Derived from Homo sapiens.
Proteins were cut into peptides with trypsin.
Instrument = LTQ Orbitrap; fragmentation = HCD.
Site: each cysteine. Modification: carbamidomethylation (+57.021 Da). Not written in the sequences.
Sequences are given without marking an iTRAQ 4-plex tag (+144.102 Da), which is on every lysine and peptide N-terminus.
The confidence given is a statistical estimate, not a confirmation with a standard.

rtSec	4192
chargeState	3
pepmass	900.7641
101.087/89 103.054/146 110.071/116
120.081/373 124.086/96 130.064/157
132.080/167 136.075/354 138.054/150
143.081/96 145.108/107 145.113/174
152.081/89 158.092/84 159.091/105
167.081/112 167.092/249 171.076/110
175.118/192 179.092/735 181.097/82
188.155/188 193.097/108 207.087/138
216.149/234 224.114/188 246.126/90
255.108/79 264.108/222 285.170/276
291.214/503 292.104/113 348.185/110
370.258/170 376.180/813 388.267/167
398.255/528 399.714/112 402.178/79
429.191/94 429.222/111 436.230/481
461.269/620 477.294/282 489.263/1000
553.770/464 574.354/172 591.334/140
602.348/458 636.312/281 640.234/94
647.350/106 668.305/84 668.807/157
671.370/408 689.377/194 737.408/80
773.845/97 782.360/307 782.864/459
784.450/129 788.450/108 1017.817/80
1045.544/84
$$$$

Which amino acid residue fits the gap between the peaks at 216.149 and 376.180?
The distance between the peaks is 160.031, which fits the residue mass of cysteine (C) with carbamidomethylation, 160.031.

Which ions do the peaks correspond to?
immonium F (120.081); immonium Y (136.075); intact tag (145.108); y1-NH3 (158.092); y1 (175.118); a1 (188.155); b1 (216.149); a2 (348.185); b2 (376.180); y3 (436.230); a3 (461.269); b3 (489.263); y9^2 (553.770); a4 (574.354); b4 (602.348); y5 (636.312); y11^2 (668.305); b5-H2O (671.370); b5 (689.377); y13-NH3^2 (773.845); y13^2 (782.360); y13^2+i (782.864); b6-H2O (784.450)

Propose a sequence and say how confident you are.
ACLISLGYDVENDRQGEAEFNR (confident)